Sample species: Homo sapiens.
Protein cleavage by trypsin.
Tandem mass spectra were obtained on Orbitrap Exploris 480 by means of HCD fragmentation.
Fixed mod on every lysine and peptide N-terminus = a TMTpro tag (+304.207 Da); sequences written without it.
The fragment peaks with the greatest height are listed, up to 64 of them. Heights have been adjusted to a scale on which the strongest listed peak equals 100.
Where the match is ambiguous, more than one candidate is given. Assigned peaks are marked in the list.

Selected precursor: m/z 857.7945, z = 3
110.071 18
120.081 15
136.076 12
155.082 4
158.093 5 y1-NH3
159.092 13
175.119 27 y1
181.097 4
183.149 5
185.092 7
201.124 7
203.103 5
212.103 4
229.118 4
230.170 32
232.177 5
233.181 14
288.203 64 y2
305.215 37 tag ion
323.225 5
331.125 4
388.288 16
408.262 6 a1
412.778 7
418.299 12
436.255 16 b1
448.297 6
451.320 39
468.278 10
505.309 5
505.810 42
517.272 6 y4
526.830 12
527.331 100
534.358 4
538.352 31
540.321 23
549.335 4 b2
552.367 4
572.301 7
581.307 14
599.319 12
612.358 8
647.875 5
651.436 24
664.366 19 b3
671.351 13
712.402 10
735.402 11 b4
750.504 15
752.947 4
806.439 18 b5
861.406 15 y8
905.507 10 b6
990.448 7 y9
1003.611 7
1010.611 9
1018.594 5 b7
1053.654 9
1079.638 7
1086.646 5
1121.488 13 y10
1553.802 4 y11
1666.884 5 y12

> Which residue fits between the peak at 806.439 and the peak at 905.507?
The two peaks differ by 99.068; this matches valine (V), residue mass 99.068.

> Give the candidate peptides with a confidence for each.
MLDAAVIKMEGGTENDLR, probability 0.99

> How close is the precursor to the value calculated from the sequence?
Compared with the calculated m/z (857.7971), the error amounts to -3.0 ppm.

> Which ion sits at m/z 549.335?
m/z 549.335 represents b2, namely the first 2 residues (ML), charge 1+.

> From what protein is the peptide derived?
Serrate RNA effector molecule homolog (SRRT, Q9BXP5), residues 249 to 266.

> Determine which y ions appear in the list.
y1, y2, y4, y8, y9, y10, y11 and y12.